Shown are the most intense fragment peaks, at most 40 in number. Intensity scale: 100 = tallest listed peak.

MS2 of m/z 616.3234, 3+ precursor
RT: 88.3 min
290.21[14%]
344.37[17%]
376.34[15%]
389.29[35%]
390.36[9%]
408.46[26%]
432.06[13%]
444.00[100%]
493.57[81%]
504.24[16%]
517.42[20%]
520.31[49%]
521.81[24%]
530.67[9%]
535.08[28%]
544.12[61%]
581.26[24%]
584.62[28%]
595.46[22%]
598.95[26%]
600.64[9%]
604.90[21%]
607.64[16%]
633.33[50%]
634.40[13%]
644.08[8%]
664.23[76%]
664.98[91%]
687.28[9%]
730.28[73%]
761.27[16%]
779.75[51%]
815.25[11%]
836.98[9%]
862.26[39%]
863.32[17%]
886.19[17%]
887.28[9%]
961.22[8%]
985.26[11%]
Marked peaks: {"y2": 290.21, "y3": 389.29, "y4": 520.31, "y5": 633.33, "y6": 761.27, "y7": 862.26, "y7++": 432.06, "y10++": 581.26, "b5": 687.28, "b6": 815.25, "b7++": 444.00, "b8++": 493.57, "b9++": 544.12, "b11++": 664.23, "b12++": 730.28, "b13++": 779.75, "b14++": 836.98, "b10-H2O++": 598.95, "y3 13C": 390.36, "y5 13C": 634.40, "y7 13C": 863.32}
Candidate peptides:
#1 (+229.16)-EAEGAQAVTQLMVDR: 99%
Chemical formula: C74[13C]4H132N21[15N]O27S; Calculated mass: 1845.9458 Da; Error: +1.4 ppm; Backbone bonds with an ion: 10 of 14; Species: Homo sapiens; Measured neutral mass: 1845.948 Da; Termini: one end was not made by the enzyme; Stretches of unproven order: E1-A5

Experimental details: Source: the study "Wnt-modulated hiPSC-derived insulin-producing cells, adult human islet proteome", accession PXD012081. The sample comes from Homo sapiens. The sample: run type: fraction series; material: hiPSC-derived pancreatic endocrine cells and adult pancreatic islets (mixed in TMT pool); extract: basic pH reversed-phase peptide fraction. The enzyme used for digestion was trypsin. Spectra were recorded on Orbitrap Fusion using CID fragmentation. Fragment tolerance: 0.5 m/z.